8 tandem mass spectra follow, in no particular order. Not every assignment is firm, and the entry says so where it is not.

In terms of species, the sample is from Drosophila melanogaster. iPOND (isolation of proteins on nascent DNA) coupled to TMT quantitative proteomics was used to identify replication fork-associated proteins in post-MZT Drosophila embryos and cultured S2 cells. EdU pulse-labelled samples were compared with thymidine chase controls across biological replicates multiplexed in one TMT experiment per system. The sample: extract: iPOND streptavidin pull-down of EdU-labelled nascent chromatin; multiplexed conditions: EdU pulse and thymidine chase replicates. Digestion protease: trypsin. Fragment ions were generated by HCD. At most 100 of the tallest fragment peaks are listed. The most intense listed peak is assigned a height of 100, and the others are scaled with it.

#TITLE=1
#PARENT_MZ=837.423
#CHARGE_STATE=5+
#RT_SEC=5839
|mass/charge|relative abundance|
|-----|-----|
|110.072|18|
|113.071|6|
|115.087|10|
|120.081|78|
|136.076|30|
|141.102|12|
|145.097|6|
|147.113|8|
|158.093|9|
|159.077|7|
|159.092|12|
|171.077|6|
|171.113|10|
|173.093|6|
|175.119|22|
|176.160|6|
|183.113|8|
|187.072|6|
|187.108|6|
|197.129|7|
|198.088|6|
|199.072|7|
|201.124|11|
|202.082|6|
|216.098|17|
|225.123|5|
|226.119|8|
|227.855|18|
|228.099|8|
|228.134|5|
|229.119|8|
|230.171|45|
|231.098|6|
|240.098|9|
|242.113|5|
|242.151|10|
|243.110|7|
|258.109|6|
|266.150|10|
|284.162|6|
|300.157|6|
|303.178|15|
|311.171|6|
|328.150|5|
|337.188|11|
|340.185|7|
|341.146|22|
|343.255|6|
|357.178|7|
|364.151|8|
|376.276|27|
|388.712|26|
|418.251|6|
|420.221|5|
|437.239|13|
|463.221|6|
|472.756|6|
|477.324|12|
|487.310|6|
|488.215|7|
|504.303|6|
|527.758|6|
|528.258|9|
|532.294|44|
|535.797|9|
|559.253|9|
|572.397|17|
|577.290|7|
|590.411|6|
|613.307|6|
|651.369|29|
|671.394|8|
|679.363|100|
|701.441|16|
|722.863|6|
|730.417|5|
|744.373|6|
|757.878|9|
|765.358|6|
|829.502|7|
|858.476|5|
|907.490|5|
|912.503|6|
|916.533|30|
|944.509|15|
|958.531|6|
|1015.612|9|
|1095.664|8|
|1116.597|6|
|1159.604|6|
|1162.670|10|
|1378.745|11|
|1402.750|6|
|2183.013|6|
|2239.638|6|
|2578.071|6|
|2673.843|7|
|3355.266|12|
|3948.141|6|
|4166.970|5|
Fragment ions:
- y1 +K(tmt), 376.276
- y2 +T, 477.324
- y3 +L, 590.411
- y4 +E(-h2o), 701.441
- y5 +Q, 829.502
- y6 +S, 916.533
- y8 +FV, 1162.670
- y10 +SE, 1378.745
- b2 +(tmt)-ST, 418.251
- b3 +N, 532.294
- b4 +F, 679.363
- b7 +PPA, 944.509
- b9 +AT, 1116.597
- y3-H2O, 572.397
- a3, 504.303
- a4, 651.369
- int(SGA-H2O), 198.088
- int(SGG), 202.082
- int(SGA), 216.098
- int(PAG), 226.119
- int(GAV), 228.134
- int(PPA), 266.150
- int(AVE), 300.157
- int(PPAA), 337.188
- int(PAGD), 341.146
- int(VEQ), 357.178
- int(SEF), 364.151
- int(SEFV), 463.221
- int(PAGDF), 488.215
- int(PAGDFA), 559.253
- imm F, 120.081
- whole tag, 230.171
Match: (tmt)-STNFPPAATSGGSGAVEQAPAGDFASSLSEFVSQE(-h2o)LTK(tmt)
How sure: speculative, 35%

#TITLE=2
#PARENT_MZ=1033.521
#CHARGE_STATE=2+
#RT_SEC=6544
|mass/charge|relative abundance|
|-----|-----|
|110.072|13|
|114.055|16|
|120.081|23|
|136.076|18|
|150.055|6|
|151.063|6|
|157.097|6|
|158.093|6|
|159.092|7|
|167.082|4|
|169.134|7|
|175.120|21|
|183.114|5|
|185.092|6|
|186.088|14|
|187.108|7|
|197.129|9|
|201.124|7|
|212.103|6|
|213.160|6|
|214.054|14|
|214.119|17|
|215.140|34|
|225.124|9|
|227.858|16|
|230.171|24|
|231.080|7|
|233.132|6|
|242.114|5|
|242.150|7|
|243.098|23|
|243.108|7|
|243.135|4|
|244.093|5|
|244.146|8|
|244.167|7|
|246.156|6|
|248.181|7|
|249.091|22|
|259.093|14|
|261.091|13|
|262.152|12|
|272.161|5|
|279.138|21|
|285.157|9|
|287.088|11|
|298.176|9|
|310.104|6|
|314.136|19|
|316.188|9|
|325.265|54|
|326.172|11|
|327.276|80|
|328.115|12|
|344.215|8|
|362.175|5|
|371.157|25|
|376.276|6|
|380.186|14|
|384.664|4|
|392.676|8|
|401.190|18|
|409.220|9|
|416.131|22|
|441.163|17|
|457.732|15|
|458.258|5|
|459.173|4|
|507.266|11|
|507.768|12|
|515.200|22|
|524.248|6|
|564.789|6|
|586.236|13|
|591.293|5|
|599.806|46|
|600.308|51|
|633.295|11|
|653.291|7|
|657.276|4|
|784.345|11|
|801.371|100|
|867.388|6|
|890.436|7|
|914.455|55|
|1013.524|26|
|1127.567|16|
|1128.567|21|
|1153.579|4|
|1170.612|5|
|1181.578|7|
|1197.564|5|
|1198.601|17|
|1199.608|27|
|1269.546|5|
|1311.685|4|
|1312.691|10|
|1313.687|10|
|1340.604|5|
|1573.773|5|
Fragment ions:
- y2 +M(ox)L, 279.138
- y3 +T, 380.186
- b1 +(tmt)-N, 344.215
- b2 +N, 458.258
- b5 +NND, 801.371
- b6 +I, 914.455
- b7 +V, 1013.524
- b8 +N, 1127.567
- b9 +A, 1198.601
- b10 +I, 1311.685
- y2-CH4SO, 215.140
- y3-CH4SO, 316.188
- y3-H2O, 362.175
- b5-NH3, 784.345
- b9-NH3, 1181.578
- a9, 1170.612
- int(VNA), 285.157
- whole tag, 230.171
- b8 M+1, 1128.567
- b9 M+1, 1199.608
- b10 M+1, 1312.691
- b10 M+2, 1313.687
Match: (tmt)-NNNNDIVNAIMELTM(ox)L as its M+2 isotope
How sure: firm, 99%
Modified residues: a TMT 6/10/11-plex tag on the N-terminus and oxidation on M15
Calculated monoisotopic mass: 2063.0230 Da
Cleavages seen: 10 of 15

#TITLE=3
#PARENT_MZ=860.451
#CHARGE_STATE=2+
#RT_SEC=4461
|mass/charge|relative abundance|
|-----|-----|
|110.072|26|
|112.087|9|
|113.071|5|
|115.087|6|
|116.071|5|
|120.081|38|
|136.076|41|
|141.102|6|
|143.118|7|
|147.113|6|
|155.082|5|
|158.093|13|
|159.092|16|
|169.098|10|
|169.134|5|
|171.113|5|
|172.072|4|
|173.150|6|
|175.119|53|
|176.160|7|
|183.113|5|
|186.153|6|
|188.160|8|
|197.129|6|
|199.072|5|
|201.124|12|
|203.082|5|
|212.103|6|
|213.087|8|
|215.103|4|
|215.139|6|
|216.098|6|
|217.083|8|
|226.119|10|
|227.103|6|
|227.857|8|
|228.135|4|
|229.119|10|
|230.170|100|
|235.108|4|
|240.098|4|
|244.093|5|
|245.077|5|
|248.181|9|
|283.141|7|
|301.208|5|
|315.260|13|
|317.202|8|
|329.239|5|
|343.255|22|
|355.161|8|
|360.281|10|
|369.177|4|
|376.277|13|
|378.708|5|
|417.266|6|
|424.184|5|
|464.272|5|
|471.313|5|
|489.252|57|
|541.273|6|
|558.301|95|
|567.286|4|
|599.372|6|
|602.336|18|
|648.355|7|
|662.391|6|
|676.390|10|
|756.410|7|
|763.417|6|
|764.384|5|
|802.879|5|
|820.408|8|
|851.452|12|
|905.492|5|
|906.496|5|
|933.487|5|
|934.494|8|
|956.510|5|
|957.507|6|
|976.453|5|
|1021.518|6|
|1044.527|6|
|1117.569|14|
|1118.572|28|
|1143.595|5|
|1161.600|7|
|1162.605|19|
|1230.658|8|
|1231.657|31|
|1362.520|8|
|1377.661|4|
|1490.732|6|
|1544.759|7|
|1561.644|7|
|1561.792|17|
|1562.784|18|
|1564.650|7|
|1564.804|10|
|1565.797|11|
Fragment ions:
- y1 +R, 175.119
- y6, 676.390
- y7 +S, 763.417
- y11, 1117.569
- y12 +L, 1230.658
- b1 +(tmt)-S, 317.202
- b3 +GD, 489.252
- b4 +L, 602.336
- b6 +PG, 756.410
- y1-NH3, 158.093
- imm R-NH3, 112.087
- whole tag, 230.170
- y11 M+1, 1118.572
- y12 M+1, 1231.657
Match: (tmt)-SGDLPGAESVLASMR as its M+1 isotope
How sure: firm, 99%
Modified residues: a TMT 6/10/11-plex tag on the N-terminus
Calculated monoisotopic mass: 1717.8872 Da
Cleavages seen: 7 of 14

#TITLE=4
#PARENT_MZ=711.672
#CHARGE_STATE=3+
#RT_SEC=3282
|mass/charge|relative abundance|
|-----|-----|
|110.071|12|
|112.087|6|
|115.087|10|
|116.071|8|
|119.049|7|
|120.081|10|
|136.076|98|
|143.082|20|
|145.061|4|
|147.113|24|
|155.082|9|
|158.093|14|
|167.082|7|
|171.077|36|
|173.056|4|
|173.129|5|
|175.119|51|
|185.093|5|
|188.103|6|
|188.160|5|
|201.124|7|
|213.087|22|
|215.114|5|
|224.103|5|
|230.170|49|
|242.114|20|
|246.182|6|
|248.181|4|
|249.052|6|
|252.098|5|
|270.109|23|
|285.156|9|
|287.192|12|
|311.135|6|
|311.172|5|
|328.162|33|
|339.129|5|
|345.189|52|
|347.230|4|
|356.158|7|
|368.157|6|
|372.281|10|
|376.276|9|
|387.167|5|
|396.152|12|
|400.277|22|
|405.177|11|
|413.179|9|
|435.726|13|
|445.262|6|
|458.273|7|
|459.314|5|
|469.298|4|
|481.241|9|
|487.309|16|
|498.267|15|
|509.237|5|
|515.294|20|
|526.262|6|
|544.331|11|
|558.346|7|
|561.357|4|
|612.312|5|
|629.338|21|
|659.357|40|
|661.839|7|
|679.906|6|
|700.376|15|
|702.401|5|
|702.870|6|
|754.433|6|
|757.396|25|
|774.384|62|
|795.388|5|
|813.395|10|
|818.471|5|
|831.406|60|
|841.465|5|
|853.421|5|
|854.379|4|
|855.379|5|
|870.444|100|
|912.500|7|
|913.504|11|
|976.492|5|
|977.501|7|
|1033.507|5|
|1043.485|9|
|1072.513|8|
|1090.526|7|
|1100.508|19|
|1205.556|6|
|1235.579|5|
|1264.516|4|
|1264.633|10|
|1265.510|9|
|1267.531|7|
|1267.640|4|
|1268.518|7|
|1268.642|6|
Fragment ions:
- y1 +R, 175.119
- y3 +P(ox)G, 345.189
- y4 +L, 458.273
- y5 +G, 515.294
- y6 +N, 629.338
- y7 +A, 700.376
- y8 +G, 757.396
- y9 +P(ox), 870.444
- y9 2+, 435.726
- y10 +Y, 1033.507
- y11 +G, 1090.526
- y12 +D, 1205.556
- b1 +(tmt)-G, 287.192
- b2 +L, 400.277
- b3 +S, 487.309
- b4 +G, 544.331
- b5 +D, 659.357
- b6 +D, 774.384
- b7 +G, 831.406
- b9 +PD, 1043.485
- b10 +G, 1100.508
- y1-NH3, 158.093
- y2-NH3, 215.114
- y3-NH3, 328.162
- y5-NH3, 498.267
- y6-NH3, 612.312
- y9-NH3, 853.421
- b3-H2O, 469.298
- b7-H2O, 813.395
- a2, 372.281
- a3, 459.314
- a10, 1072.513
- int(P(ox)G-CO), 143.082
- int(SG), 145.061
- int(GP), 155.082
- int(P(ox)G), 171.077
- int(GD), 173.056
- int(LS-CO), 173.129
- int(PD-CO), 185.093
- int(LS), 201.124
- int(PD), 213.087
- int(P(ox)GA), 242.114
- int(DGP), 270.109
- int(NGL), 285.156
- int(P(ox)GAN), 356.158
- int(YP(ox)GA), 405.177
- int(P(ox)GANG), 413.179
- int(P(ox)GANGL), 526.262
- imm R-NH3, 112.087
- imm Y, 136.076
- whole tag, 230.170
Match: (tmt)-GLSGDDGPDGYP(ox)GANGLP(ox)GR
How sure: fair, 75%

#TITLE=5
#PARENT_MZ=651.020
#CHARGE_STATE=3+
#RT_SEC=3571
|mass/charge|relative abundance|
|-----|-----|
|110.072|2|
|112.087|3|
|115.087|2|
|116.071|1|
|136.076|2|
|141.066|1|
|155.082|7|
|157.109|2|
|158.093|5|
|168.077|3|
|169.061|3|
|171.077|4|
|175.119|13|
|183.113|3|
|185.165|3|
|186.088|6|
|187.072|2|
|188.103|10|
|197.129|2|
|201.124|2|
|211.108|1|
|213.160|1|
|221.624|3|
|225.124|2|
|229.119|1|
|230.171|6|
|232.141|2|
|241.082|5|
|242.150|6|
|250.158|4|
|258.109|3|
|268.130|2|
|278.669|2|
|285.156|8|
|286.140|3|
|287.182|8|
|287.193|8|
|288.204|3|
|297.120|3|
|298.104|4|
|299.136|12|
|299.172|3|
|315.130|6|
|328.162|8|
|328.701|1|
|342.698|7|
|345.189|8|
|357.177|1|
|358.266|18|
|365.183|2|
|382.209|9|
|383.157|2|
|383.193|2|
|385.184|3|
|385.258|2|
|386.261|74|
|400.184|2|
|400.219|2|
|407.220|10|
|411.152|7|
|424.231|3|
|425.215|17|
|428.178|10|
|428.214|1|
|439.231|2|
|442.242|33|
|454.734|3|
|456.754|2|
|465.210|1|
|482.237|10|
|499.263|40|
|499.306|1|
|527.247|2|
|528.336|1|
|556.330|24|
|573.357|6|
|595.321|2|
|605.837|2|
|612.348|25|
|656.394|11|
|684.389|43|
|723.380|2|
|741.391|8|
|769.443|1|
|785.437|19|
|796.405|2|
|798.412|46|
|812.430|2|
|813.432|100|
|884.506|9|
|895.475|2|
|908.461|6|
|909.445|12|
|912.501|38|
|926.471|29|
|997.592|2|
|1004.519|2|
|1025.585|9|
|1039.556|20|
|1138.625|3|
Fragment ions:
- y1 +R, 175.119
- y2 +G, 232.141
- y3 +P(ox), 345.189
- y4 +P, 442.242
- y4 2+, 221.624
- y5 +G, 499.263
- y6 +I, 612.348
- y7 +E, 741.391
- y8 +G, 798.412
- y9 +Q, 926.471
- y10 +I, 1039.556
- y11 +V, 1138.625
- b1 +(tmt)-G, 287.193
- b2 +V, 386.261
- b3 +P(ox), 499.306
- b4 +G, 556.330
- b5 +Q, 684.389
- b6 +E, 813.432
- b7 +V, 912.501
- b8 +I, 1025.585
- y1-H2O, 157.109
- y1-NH3, 158.093
- y3-NH3, 328.162
- y4-H2O, 424.231
- y4-NH3, 425.215
- y5-NH3, 482.237
- y6-NH3, 595.321
- y7-H2O, 723.380
- y9-H2O, 908.461
- y9-NH3, 909.445
- y9-H2O 2+, 454.734
- b6-NH3, 796.405
- b7-NH3, 895.475
- a2, 358.266
- a4, 528.336
- a5, 656.394
- a6, 785.437
- a7, 884.506
- a8, 997.592
- int(GP), 155.082
- int(GE-H2O), 169.061
- int(P(ox)G), 171.077
- int(PP(ox)-CO), 183.113
- int(VI-CO), 185.165
- int(GQ), 186.088
- int(GE), 187.072
- int(EV-CO), 201.124
- int(PP(ox)), 211.108
- int(VI), 213.160
- int(EV), 229.119
- int(IQ), 242.150
- int(QE), 258.109
- int(GPP(ox)), 268.130
- int(GQE-H2O), 297.120
- int(P(ox)GQ), 299.136
- int(IQG), 299.172
- int(GQE), 315.130
- int(QEV), 357.177
- int(P(ox)GQE), 428.178
- int(IQGE), 428.214
- int(P(ox)GQEV), 527.247
- imm R-NH3, 112.087
- whole tag, 230.171
Match: (tmt)-GVP(ox)GQEVIQGEIGPP(ox)GR
How sure: good, 90%
Modified residues: a TMT 6/10/11-plex tag on the N-terminus, oxidation on P3 and oxidation on P15
Calculated monoisotopic mass: 1950.0373 Da
Cleavages seen: 16 of 16

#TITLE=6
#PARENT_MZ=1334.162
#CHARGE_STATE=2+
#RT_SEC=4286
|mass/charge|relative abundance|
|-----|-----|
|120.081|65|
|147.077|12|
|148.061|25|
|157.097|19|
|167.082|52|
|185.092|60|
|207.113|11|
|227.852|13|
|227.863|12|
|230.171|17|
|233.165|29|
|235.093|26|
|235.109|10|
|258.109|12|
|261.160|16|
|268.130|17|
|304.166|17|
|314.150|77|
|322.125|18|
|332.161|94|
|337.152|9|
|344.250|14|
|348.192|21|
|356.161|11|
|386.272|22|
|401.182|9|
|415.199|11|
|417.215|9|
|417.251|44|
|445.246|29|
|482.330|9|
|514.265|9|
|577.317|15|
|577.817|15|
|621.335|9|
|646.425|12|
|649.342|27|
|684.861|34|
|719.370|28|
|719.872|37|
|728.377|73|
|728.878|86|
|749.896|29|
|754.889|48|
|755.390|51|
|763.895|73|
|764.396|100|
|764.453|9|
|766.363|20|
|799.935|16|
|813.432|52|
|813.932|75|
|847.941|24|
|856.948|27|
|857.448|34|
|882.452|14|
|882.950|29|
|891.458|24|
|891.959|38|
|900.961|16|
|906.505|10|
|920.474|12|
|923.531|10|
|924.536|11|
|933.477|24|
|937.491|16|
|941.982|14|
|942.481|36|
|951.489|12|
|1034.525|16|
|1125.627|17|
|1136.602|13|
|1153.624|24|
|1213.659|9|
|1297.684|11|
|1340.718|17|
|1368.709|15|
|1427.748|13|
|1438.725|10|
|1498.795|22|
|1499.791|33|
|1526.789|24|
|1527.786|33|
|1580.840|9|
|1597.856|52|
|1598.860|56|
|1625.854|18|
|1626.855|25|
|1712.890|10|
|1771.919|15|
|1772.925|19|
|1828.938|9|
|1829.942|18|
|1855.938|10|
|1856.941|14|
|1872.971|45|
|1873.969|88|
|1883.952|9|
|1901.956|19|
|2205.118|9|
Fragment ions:
- y1 +E, 148.061
- y2 +S, 235.093
- y3 +S, 322.125
- y7, 766.363
- b1 +(tmt)-R, 386.272
- b3 +IF, 646.425
- b5 +YN, 923.531
- b7 +TE, 1153.624
- b9 +SG, 1297.684
- b10 +A, 1368.709
- b11 2+ +S, 728.377
- b12 +A, 1526.789
- b12 2+, 763.895
- b13 +V, 1625.854
- b13 2+, 813.432
- b14 +S, 1712.890
- b14 2+, 856.948
- b2-NH3, 482.330
- b5-NH3, 906.505
- b7-NH3, 1136.602
- b11-NH3, 1438.725
- b11-H2O 2+, 719.370
- b11-NH3 2+, 719.872
- b12-H2O 2+, 754.889
- b12-NH3 2+, 755.390
- b14-H2O 2+, 847.941
- b15-H2O 2+, 891.458
- b15-NH3 2+, 891.959
- b16-NH3, 1883.952
- b16-H2O 2+, 941.982
- b16-NH3 2+, 942.481
- b18-NH3 2+, 1034.525
- a7, 1125.627
- a10, 1340.718
- a12, 1498.795
- a13, 1597.856
- int(PSF-H2O), 314.150
- int(PSF), 332.161
- int(SFI), 348.192
- int(PSFI), 445.246
- imm F, 120.081
- whole tag, 230.171
- b11 2+ M+1, 728.878
- b12 2+ M+1, 764.396
- b13 2+ M+1, 813.932
- b14 2+ M+1, 857.448
- b5 M+1, 924.536
- a12 M+1, 1499.791
- b12 M+1, 1527.786
- a13 M+1, 1598.860
- b13 M+1, 1626.855
Match: (tmt)-RIFYNTESGASAVSSTPSFISSE as its M+1 isotope
How sure: firm, 99%
Modified residues: a TMT 6/10/11-plex tag on the N-terminus
Calculated monoisotopic mass: 2665.3074 Da
Cleavages seen: 14 of 22

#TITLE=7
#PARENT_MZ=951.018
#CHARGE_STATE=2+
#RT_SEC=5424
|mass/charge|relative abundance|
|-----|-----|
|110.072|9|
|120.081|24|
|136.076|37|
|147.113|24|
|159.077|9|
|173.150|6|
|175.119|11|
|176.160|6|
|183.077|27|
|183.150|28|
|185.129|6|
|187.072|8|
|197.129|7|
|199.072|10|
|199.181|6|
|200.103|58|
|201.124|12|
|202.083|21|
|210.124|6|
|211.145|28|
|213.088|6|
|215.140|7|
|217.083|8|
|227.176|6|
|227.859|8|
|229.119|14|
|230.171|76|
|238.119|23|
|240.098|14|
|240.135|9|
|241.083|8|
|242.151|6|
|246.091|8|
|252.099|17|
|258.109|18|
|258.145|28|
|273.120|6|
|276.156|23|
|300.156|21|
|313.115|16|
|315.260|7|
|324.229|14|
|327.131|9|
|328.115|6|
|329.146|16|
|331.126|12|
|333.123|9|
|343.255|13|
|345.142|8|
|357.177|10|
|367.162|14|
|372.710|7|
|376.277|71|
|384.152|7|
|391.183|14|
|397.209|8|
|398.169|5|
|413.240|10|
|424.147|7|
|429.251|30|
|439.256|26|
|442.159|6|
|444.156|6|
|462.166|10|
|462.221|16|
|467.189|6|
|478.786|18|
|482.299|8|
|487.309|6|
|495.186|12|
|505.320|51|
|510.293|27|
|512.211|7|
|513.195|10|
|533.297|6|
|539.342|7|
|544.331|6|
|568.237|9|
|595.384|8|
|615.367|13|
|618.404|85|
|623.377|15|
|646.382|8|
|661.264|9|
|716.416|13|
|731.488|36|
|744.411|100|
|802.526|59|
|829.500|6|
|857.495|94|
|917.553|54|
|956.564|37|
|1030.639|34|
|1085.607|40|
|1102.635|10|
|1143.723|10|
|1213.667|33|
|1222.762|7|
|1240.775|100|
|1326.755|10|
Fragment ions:
- y1 +K(tmt), 376.277
- y2 +E, 505.320
- y3 +L, 618.404
- y4 +I, 731.488
- y5 +A, 802.526
- y6 +D, 917.553
- y7 +L, 1030.639
- y8 +L, 1143.723
- y9 +P, 1240.775
- b2 +AQ, 200.103
- b3 +E, 329.146
- b6 +SNM, 661.264
- y2-H2O, 487.309
- y9-H2O, 1222.762
- b2-NH3, 183.077
- b4-H2O, 398.169
- b5-H2O, 512.211
- b5-NH3, 513.195
- int(LDA), 300.156
- int(ESN-H2O), 313.115
- int(PLL), 324.229
- int(QES-H2O), 327.131
- int(ESN), 331.126
- int(SNM), 333.123
- int(QES), 345.142
- int(LLDA), 413.240
- int(PLLD), 439.256
- int(ESNM), 462.166
- int(PLLDA), 510.293
- int(PLLDAI), 623.377
- whole tag, 230.171
Match: AQESNMPLLDAILEK(tmt)
How sure: firm, 99%
Modified residues: a TMT 6/10/11-plex tag on K15
Calculated monoisotopic mass: 1900.0179 Da
Cleavages seen: 11 of 14

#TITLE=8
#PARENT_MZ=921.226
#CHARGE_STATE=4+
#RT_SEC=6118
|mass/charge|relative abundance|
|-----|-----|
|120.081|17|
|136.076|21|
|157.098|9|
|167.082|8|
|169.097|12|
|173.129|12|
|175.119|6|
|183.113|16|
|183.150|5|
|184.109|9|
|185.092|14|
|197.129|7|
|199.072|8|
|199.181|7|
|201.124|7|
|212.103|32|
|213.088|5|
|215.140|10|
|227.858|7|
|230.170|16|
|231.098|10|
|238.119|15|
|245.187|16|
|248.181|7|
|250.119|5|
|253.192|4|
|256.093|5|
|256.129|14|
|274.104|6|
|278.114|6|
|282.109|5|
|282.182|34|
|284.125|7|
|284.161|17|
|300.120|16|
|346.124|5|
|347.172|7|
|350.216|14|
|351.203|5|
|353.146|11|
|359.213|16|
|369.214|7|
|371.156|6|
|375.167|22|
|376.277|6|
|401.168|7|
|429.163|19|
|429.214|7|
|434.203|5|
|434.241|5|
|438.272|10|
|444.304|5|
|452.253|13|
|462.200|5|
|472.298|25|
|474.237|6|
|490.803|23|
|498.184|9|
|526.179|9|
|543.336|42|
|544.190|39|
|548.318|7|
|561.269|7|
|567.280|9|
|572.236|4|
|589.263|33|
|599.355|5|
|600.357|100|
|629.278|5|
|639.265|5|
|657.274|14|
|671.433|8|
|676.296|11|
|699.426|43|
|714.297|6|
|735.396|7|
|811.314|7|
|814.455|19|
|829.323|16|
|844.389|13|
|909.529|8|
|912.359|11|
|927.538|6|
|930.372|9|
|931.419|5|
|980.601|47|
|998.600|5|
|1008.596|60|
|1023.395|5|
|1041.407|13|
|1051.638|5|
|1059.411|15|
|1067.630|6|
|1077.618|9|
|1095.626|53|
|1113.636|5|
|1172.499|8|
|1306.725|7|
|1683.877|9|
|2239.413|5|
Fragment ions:
- y2 +II, 245.187
- b1 +(tmt)-E, 359.213
- b2 +L, 472.298
- b3 +A, 543.336
- b4 +G, 600.357
- b5 +V, 699.426
- b6 +D, 814.455
- b7 +L, 927.538
- b9 +VS(-h2o), 1095.626
- b11 +PN, 1306.725
- b14 +YVD, 1683.877
- b7-H2O, 909.529
- b8-H2O, 1008.596
- b9-H2O, 1077.618
- a2, 444.304
- a5, 671.433
- a9, 1067.630
- int(PAS-H2O), 238.119
- int(GDT-H2O), 256.093
- int(PAS), 256.129
- int(GDT), 274.104
- int(PSD-H2O), 282.109
- int(LVS(-h2o)), 282.182
- int(DPA), 284.125
- int(PSD), 300.120
- int(DTE), 346.124
- int(PASI), 369.214
- int(DPAS), 371.156
- int(PNY), 375.167
- int(DLGD), 401.168
- int(PSDE), 429.163
- int(PNYV), 474.237
- int(PSDED), 544.190
- int(PNYVD), 589.263
- int(PSDEDL), 657.274
- imm Y, 136.076
- whole tag, 230.170
Match: (tmt)-ELAGVDLVS(-h2o)PNYVDPASITLPSDEDLGDTEIII
How sure: speculative, 20%
Alternatives: (tmt)-ELAGVD(-h2o)LVSPNYVDPASITLPSDEDLGDTEIII [speculative, 10%]